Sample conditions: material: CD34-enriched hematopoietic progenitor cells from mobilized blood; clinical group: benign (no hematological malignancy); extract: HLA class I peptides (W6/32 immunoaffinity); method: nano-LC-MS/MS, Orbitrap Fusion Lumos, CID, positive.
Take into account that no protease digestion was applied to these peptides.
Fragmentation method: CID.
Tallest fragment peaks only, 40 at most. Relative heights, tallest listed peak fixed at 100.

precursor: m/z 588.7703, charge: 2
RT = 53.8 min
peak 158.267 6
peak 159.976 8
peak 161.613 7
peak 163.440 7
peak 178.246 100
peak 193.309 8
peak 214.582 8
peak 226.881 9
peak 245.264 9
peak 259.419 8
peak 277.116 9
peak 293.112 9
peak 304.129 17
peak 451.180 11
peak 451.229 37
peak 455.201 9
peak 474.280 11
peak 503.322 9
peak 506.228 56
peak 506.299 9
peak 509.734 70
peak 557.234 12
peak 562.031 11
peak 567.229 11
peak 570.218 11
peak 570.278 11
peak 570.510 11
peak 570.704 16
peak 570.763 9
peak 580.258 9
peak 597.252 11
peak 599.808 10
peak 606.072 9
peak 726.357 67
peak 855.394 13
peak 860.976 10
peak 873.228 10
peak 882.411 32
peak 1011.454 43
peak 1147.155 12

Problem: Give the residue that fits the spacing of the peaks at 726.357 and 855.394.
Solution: The difference is 129.037, which corresponds to glutamate (E), residue mass 129.043.

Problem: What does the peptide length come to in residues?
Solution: 9 residues long.

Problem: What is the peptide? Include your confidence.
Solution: {"ASYEFQREF": "confident"}

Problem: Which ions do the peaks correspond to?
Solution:
277.116  y2-H2O
293.112  internal YE
304.129  b3-H2O
451.180  b4
451.229  y3
506.228  b8++
509.734  y7++
580.258  precursor-NH3++
726.357  y5
855.394  y6
882.411  b7
1011.454  b8

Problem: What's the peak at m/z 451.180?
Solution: The ion b4 accounts for m/z 451.180: the first 4 residues (ASYE), charge 1+.

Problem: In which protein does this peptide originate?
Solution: m-AAA protease-interacting protein 1, mitochondrial (MAIP1, Q8WWC4), residues 263 to 271.